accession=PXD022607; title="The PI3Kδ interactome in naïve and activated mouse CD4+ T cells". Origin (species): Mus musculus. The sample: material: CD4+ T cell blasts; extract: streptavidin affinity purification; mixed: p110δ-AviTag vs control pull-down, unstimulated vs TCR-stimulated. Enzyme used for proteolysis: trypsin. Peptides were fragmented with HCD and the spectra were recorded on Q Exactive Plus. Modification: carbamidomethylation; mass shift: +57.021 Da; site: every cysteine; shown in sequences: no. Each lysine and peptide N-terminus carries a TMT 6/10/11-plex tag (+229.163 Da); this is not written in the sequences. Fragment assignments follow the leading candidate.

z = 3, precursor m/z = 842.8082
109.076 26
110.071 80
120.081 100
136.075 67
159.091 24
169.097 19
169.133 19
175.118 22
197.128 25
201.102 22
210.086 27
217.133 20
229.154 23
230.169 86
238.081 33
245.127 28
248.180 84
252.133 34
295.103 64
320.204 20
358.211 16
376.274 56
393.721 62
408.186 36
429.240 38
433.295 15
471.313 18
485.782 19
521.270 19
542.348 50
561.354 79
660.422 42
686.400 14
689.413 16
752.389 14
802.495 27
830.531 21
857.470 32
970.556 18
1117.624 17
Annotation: y1 = 376.27, y3 = 561.35, y4 = 660.42, y6 = 830.53, b2 = 471.31, b3 = 542.35, b6 = 857.47, b7 = 970.56, b8 = 1117.62, Imm-F = 120.08, Imm-Y = 136.08, tag ion = 230.17
First choice: LQAPM[+15.9949]ALFYPATFGIVGQK
Confidence in the match: 99%
PTMs: oxidation on M5 | Matched intensity: 41% | Bond coverage: 9 of 18 | Source protein: Actin-related protein 8 (Actr8, Q8R2S9) | Species: Mus musculus